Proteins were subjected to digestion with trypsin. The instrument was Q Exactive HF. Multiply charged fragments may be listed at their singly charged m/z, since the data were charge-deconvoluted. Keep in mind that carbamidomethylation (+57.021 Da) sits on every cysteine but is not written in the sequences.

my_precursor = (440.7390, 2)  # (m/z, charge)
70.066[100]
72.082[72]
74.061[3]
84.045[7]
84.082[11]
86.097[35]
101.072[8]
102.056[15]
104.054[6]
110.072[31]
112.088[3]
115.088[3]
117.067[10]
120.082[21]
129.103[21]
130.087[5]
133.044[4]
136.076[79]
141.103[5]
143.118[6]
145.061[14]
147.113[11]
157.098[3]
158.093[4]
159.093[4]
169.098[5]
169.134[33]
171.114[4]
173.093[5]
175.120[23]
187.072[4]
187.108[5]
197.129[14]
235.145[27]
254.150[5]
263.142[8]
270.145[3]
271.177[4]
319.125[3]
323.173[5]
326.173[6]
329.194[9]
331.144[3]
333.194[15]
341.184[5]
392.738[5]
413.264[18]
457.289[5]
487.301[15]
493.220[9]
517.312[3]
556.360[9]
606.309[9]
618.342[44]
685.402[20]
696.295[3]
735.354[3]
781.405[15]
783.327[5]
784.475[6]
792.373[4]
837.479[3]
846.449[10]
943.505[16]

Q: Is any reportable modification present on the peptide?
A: No.

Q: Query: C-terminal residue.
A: R, arginine.

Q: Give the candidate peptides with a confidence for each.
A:
1) VYMAQLR: very likely, 95%

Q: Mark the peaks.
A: y(1) = 175.120, y(4) = 487.301, y(5) = 618.342, y(6) = 781.405, b(2) = 263.142, y(1)-NH3 = 158.093, y(2)-NH3 = 271.177, a(2) = 235.145, MAQ internal = 331.144, imm(V) = 72.082, imm(Q-NH3) = 84.045, imm(L/I) = 86.097, imm(Q) = 101.072, imm(M) = 104.054, imm(R-NH3) = 112.088, imm(Y) = 136.076